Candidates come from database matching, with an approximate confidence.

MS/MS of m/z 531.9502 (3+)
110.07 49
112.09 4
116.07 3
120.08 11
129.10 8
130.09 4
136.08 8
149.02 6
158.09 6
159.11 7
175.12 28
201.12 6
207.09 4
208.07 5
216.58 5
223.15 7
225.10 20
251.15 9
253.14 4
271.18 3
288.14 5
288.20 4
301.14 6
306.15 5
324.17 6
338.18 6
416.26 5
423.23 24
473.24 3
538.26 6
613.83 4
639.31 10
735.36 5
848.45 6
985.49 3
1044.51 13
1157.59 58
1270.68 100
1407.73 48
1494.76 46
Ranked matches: unidentified
Neutral mass: 1592.829 Da

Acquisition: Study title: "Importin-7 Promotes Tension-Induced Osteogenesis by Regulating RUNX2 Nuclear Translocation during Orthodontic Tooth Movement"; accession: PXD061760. Biological source: Rattus norvegicus. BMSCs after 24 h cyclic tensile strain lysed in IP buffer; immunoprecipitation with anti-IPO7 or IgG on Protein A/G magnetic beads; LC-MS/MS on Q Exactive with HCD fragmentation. Experimental condition: material: bone marrow mesenchymal stem cells (lysate); pull-down: IgG control; extract: immunoprecipitate. Digestion: trypsin. Acquisition instrument: Q Exactive. These are deconvoluted peaks, so an ion of higher charge, the precursor included, can appear at its 1+ m/z.